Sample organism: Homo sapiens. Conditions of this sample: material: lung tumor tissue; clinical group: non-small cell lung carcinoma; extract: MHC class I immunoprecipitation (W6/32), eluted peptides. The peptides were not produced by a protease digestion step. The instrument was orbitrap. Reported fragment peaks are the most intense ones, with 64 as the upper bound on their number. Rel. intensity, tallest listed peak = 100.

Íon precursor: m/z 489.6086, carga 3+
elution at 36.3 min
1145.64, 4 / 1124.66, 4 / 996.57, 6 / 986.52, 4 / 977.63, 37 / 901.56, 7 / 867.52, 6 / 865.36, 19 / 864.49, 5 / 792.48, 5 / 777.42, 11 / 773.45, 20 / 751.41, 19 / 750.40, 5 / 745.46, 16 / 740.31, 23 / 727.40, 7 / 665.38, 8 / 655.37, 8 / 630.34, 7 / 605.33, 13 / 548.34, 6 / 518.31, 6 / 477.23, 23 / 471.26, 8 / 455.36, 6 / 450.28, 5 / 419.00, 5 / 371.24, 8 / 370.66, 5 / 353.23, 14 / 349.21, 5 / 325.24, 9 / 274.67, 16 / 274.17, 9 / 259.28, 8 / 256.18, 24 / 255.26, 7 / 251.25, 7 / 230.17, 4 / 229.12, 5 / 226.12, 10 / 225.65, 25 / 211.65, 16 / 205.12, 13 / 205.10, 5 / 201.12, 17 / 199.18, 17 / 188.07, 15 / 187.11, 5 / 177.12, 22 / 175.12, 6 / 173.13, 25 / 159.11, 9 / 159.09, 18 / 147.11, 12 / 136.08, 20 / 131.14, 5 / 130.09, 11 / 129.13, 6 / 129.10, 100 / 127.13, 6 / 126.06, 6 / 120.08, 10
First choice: VENKEVLHGKKW
Certainty: probable
Next best: none close
Modifications: none
Elemental formula: C67H107N19O18
Precursor mass error: -0.1 ppm
Matched intensity: 10%
From protein: Protein mono-ADP-ribosyltransferase PARP14 (PARP14, Q460N5)
Order not fixed by the main ion series: V1-E2, V6-L7, G9-K11
Matched peaks: 159.09: W immonium, 201.12: a2, 205.10: y1, 229.12: b2, 471.26: b4, 518.31: y4, 655.37: y5, 867.52: y7, 996.57: y8, 1124.66: y9